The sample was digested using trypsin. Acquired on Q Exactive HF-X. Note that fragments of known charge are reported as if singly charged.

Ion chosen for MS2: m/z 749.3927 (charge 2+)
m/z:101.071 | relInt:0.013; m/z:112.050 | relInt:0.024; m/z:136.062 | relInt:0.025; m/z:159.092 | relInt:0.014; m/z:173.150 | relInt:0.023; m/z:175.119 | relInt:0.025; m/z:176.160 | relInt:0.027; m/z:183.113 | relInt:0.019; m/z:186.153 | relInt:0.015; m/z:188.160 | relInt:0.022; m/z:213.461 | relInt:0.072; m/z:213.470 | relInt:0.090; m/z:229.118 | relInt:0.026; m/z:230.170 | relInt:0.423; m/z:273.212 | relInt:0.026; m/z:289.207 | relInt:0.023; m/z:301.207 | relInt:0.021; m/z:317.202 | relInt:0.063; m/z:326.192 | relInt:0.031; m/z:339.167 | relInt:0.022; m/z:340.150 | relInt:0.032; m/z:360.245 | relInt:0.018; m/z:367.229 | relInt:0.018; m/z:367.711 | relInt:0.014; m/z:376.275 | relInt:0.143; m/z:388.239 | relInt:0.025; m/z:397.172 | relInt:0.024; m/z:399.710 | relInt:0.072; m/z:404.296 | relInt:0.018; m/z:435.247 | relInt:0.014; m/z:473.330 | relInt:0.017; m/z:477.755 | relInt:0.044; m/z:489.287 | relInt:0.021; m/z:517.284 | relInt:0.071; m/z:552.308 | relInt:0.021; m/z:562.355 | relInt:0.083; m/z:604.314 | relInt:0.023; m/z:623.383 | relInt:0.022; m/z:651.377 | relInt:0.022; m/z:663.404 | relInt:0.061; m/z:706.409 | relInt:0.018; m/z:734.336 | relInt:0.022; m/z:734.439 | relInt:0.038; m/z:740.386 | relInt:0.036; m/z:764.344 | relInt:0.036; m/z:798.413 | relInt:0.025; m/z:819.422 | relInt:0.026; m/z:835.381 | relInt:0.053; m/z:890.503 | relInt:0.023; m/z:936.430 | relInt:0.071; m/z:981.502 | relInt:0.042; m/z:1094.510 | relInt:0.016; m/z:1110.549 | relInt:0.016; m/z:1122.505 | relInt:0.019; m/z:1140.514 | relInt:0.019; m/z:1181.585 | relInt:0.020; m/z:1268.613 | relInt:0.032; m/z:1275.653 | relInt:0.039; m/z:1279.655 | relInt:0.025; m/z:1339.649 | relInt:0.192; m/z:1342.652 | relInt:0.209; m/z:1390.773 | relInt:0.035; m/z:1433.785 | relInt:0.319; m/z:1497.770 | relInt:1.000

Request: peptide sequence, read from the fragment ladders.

At charge 2+, a precursor m/z of 749.3927 gives a neutral mass of 1496.771 Da.

Stepping through the y ions from the C-terminus, beginning from water plus a proton (19.018):
y1 376.275: +357.257 = K(+229.16)
y2 562.355: +186.080 = W
y3 663.404: +101.049 = T
y4 734.439: +71.035 = A
y6 981.502: +247.063 = perhaps C(+57.02) + S (order unknown)
y7 1110.549: +129.047 = E
y8 1181.585: +71.036 = A
What remains between the final y ion and the whole peptide (MH+)? 316.19 = S with the terminal +229.16

Starting from a proton (1.007), the b series reads from the N-terminus:
b1 317.202: +316.195 = S with the terminal +229.16
b2 388.239: +71.037 = A
b3 517.284: +129.045 = E
b4 604.314: +87.030 = S
b5 764.344: +160.030 = C(+57.02)
b6 835.381: +71.037 = A
b7 936.430: +101.049 = T
b8 1122.505: +186.075 = W
Whole peptide (MH+, less water) minus the last b ion: 357.26 = K(+229.16)

The peptide comes out as [+229.1629]-SAESC[+57.0215]ATWK[+229.1629], calculated mass 1496.770 Da.

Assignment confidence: 99%
Explained peaks: immonium W = 159.09, cleaved tag = 230.17, a1 = 289.21, b1 = 317.20, a2 = 360.25, y1 = 376.28, b2 = 388.24, a3 = 489.29, b3 = 517.28, y2 = 562.36, b4 = 604.31, y3 = 663.40, y4 = 734.44, parent-H2O 2+ = 740.39, b5 = 764.34, b6 = 835.38, b7 = 936.43, y6 = 981.50, a8 = 1094.51, y7 = 1110.55, b8 = 1122.51, y8 = 1181.59, parent = 1497.77